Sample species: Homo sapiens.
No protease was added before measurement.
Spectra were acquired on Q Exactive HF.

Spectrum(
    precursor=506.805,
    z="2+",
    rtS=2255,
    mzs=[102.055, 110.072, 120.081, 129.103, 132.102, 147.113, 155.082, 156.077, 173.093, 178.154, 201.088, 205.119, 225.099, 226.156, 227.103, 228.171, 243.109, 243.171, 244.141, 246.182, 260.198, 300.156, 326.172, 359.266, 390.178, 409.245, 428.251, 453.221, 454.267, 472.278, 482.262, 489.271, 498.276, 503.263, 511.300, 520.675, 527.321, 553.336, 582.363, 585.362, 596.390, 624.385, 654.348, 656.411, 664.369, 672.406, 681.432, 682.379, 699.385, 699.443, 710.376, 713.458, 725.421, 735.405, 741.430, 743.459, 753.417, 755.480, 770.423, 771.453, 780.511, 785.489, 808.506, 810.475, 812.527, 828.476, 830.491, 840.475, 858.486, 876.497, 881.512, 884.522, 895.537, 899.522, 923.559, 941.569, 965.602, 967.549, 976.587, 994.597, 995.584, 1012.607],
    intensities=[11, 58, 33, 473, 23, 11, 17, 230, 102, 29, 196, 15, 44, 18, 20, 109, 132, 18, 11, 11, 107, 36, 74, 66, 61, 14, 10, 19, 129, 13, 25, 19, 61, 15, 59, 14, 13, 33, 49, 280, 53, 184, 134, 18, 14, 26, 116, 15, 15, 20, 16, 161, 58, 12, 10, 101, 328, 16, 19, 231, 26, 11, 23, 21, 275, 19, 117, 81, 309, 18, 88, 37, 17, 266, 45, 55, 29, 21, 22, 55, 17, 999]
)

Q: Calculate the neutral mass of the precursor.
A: 1011.595 Da, from (m/z − 1.00728) × 2.

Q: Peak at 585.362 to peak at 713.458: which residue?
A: Observed difference: 128.096. Matching residue: lysine (K). Residue mass: 128.095.

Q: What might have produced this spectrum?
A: AEVKPEVKI
Posterior probability: 0.99

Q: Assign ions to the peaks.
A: 132.10 is y(1)+ +I | 260.20 is y(2)+ +K | 359.27 is y(3)+ +V | 585.36 is y(5)+ +PE | 713.46 is y(6)+ +K | 812.53 is y(7)+ +V | 941.57 is y(8)+ +E | 201.09 is b(2)+ +AE | 300.16 is b(3)+ +V | 428.25 is b(4)+ +K | 654.35 is b(6)+ +PE | 753.42 is b(7)+ +V | 881.51 is b(8)+ +K | 243.17 is y(2)-NH3+ | 923.56 is y(8)-H2O+ | 735.41 is b(7)-H2O+ | 173.09 is a(2)+ | 725.42 is a(7)+ | 1012.61 is prec+ | 326.17 is internal PEV | 454.27 is internal EVKP | 102.06 is imm(E)
Apparently also in the isolation window: SRAPVIFSH (2+), giving 156.08 is y(1)+ | 243.11 is y(2)+ | 244.14 is b(2)+ | 390.18 is y(3)+ | 503.26 is y(4)+ | 511.30 is b(5)+ | 624.39 is b(6)+ | 699.39 is y(6)+ | 770.42 is y(7)+ | 771.45 is b(7)+ | 858.49 is b(8)+